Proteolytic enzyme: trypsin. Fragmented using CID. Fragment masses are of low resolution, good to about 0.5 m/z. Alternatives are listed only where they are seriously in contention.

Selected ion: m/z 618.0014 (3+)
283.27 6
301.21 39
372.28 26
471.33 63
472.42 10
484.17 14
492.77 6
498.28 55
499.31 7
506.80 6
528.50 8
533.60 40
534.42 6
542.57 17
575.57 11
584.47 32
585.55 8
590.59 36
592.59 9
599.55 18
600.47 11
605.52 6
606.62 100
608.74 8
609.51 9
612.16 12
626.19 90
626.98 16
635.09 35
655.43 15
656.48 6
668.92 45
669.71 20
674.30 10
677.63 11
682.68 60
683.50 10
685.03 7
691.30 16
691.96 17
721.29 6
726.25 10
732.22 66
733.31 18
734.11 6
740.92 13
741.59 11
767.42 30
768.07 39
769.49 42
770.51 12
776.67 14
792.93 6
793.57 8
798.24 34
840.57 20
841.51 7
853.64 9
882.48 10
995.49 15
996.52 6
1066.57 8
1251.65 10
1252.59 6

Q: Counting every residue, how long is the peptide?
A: Residue count: 17.

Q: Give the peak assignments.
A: 283.27 y3-H2O, 301.21 y3, 372.28 y4, 471.33 y5, 472.42 y5 iso1, 506.80 b8²⁺, 542.57 b9²⁺, 575.57 y16³⁺, 584.47 y6, 585.55 y6 iso1, 599.55 b10²⁺, 635.09 b11²⁺, 655.43 y7, 656.48 y7 iso1, 668.92 y13²⁺, 691.30 b12²⁺, 740.92 b13²⁺, 767.42 b6-H2O or b14-H2O²⁺, 769.49 y8, 770.51 y8 iso1, 776.67 b14²⁺, 798.24 y15²⁺, 840.57 y9, 841.51 y9 iso1, 853.64 b16²⁺ or y16-H2O²⁺, 882.48 b7-NH3, 995.49 b8-NH3, 996.52 b8-NH3 iso1, 1066.57 b9-NH3, 1251.65 b11-NH3, 1252.59 b11-NH3 iso1

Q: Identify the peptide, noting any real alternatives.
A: QEEELRNIANAIVAPGK
P(correct): 0.99
Runners-up: none close